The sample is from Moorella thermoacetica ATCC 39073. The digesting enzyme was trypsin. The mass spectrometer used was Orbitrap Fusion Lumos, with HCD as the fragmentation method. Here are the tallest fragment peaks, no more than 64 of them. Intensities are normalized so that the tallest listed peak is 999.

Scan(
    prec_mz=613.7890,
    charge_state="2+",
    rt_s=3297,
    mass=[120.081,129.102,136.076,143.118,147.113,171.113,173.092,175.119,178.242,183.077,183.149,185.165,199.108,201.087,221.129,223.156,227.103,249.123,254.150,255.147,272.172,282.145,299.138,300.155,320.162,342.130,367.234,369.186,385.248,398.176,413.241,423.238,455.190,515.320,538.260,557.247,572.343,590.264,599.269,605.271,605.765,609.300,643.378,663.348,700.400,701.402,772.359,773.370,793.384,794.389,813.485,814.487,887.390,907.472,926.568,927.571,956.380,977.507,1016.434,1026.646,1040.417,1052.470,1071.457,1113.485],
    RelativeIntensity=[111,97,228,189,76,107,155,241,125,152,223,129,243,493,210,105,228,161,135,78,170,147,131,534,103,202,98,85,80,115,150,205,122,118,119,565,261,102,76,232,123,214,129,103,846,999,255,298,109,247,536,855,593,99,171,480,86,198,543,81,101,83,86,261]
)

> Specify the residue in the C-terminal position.
R, that is, arginine.

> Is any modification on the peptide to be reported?
The answer is no.

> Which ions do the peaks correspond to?
y1 +R = 175.119; y3 +TF = 423.238; y4 +D = 538.260; y5 +A = 609.300; y6 +Y = 772.359; y7 +D = 887.390; y8 +E = 1016.434; y9 +P = 1113.485; y9^2 = 557.247; a2 = 183.149; p-17^2 = 605.271; int PED = 342.130; imm. F = 120.081; imm. Y = 136.076

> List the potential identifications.
IPEDYADTFR, probability 99%
Another precursor seems to contribute: EAVILGAGPTGLK (2+, m/z 613.36): y1 = 147.113; b2 = 201.087; b3 = 300.155; b4 = 413.241; y5 = 515.320; y6 = 572.343; y7 = 643.378; y8 = 700.400; y9 = 813.485; y10 = 926.568